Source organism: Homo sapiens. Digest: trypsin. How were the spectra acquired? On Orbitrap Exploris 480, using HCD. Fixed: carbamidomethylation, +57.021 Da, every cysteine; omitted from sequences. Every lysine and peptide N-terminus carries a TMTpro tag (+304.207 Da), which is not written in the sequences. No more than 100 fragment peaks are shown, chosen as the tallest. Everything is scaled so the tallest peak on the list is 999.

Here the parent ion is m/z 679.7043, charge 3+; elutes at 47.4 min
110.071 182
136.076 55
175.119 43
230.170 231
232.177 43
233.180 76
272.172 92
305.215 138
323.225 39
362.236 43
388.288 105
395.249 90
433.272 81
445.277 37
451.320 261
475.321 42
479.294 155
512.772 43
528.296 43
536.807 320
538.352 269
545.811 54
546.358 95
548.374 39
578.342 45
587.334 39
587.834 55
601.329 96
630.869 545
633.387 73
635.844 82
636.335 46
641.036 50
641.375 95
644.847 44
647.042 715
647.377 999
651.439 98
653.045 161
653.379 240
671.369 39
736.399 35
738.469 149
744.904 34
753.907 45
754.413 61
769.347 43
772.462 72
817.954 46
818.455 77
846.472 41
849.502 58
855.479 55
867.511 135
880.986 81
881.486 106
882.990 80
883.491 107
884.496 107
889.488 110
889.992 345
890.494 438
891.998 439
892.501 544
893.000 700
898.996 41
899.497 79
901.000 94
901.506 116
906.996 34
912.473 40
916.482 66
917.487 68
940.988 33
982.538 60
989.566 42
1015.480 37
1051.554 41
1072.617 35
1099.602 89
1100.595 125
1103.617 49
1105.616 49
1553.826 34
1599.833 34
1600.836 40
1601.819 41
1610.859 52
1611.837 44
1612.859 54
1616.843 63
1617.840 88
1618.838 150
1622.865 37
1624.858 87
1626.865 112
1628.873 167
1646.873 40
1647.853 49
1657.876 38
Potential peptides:
- GALSRVS[Phospho]DESLSK (99%)
Mods: phosphorylation on S7
Theoretical neutral mass: 2036.0800 Da
Matched intensity: 33%
From protein: Sodium-dependent phosphate transporter 2 (SLC20A2, Q08357)
Residues: 250-262
Observed mass: 2036.091 Da
Residues the ladder does not order: V6-S7
Peak assignments:
mz,ion
451.320,y(1)
538.352,y(2)
651.439,y(3)
738.469,y(4)
867.511,y(5)
982.538,y(6)
362.236,b(1)
433.272,b(2)
546.358,b(3)
633.387,b(4)
395.249,b(5)(2+)
849.502,y(5)-H2O
1051.554,y(7)-H3PO4
772.462,b(5)-NH3
479.294,b(7)-H3PO4(2+)
1072.617,b(8)-H3PO4
536.807,b(8)-H3PO4(2+)
601.329,b(9)-H3PO4(2+)
644.847,b(10)-H3PO4(2+)
744.904,b(12)-H3PO4(2+)
647.042,prec-H3PO4(3+)
305.215,intact tag
647.377,prec-H3PO4(3+) M+1